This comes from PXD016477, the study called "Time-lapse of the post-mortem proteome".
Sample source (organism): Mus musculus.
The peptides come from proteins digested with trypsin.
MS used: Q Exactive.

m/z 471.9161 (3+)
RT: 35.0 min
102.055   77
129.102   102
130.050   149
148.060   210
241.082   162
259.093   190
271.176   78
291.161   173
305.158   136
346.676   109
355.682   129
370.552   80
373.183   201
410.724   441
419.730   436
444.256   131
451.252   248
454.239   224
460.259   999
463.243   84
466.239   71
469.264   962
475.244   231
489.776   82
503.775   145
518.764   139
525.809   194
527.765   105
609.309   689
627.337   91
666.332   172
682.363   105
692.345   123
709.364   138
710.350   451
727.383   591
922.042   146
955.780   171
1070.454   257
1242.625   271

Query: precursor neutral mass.
Neutral mass: 1412.726 Da; formula: (m/z − 1.00728) × 3.

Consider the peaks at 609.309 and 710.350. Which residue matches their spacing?
The step is 101.041; threonine (T) has residue mass 101.048 and matches it.

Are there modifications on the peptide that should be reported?
No, there is none to report.

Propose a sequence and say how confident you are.
SREVHTKVISEE (99%)

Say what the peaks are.
102.055 → imm. E
130.050 → y1-H2O
148.060 → y1
259.093 → y2-H2O
305.158 → b5²⁺
346.676 → b6-H2O²⁺
355.682 → b6²⁺
373.183 → b3
410.724 → b7-H2O²⁺
419.730 → b7²⁺
454.239 → b4-H2O
460.259 → b8-H2O²⁺
466.239 → precursor-NH3³⁺
469.264 → b8²⁺
525.809 → b9²⁺
609.309 → b5
682.363 → a6
692.345 → b6-H2O
710.350 → b6